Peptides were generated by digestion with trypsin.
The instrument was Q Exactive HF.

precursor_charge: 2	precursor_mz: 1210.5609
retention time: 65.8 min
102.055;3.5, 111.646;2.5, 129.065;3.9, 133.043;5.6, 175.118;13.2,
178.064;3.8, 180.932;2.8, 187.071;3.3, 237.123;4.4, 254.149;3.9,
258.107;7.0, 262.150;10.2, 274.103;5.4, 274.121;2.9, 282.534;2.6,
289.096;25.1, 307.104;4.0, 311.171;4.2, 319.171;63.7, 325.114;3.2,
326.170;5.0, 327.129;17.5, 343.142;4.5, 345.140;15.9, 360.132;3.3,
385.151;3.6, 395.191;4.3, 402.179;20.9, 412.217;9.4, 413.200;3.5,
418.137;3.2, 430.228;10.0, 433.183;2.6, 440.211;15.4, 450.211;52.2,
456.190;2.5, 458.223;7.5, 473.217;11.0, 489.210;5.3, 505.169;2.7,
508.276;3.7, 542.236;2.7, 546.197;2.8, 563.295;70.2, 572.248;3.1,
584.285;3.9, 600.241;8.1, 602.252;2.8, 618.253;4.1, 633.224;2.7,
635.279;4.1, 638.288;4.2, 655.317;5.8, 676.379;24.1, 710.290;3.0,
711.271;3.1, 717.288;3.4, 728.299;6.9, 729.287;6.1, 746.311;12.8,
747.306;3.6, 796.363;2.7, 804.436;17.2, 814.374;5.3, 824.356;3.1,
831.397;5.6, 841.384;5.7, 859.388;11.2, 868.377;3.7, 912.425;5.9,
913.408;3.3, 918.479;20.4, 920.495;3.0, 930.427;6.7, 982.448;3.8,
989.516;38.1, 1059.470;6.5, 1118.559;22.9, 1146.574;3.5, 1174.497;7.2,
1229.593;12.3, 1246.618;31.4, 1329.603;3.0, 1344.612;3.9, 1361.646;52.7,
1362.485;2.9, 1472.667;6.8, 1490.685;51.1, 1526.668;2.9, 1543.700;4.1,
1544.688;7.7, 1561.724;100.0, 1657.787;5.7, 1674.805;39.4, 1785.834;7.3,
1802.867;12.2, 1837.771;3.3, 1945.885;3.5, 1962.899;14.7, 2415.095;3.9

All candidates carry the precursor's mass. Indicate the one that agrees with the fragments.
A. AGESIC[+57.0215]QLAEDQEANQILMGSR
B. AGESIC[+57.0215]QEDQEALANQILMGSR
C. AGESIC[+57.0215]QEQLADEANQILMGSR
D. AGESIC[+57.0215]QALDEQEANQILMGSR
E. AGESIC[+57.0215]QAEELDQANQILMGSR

A: AGESIC[+57.0215]QLAEDQEANQILMGSR. The number of matched b and y ions is 27 for A, 18 for B, 19 for C, 23 for D and 18 for E.

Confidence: 99%
Peak labels: 102.06: Imm-E | 129.07: b_2 | 133.04: Imm-C(cam) | 175.12: y_1 | 187.07: internal GE | 258.11: b_3 | 262.15: y_2 | 274.10: internal GES | 274.12: internal IC[+57.0215] | 289.10: internal C[+57.0215]Q | 319.17: y_3 | 327.13: b_4-H2O | 345.14: b_4 | 402.18: internal IC[+57.0215]Q | 430.23: a_5 | 433.18: y_4-NH3 | 440.21: b_5-H2O | 450.21: y_4 | 458.22: b_5 | 473.22: internal C[+57.0215]QLA | 489.21: internal SIC[+57.0215]Q | 563.30: y_5 | 600.24: b_6-H2O | 618.25: b_6 | 676.38: y_6 | 728.30: b_7-H2O | 729.29: b_7-NH3 | 746.31: b_7 | 804.44: y_7 | 831.40: a_8 | 841.38: b_8-H2O | 859.39: b_8 | 912.43: b_9-H2O | 913.41: b_9-NH3 | 918.48: y_8 | 930.43: b_9 | 989.52: y_9 | 1059.47: b_10 | 1118.56: y_10 | 1174.50: b_11 | 1229.59: y_11-NH3 | 1246.62: y_11 | 1344.61: y_12-NH3 | 1361.65: y_12 | 1472.67: y_13-H2O | 1490.69: y_13 | 1543.70: y_14-H2O | 1544.69: y_14-NH3 | 1561.72: y_14 | 1657.79: y_15-NH3 | 1674.81: y_15 | 1785.83: y_16-NH3 | 1802.87: y_16 | 1962.90: y_17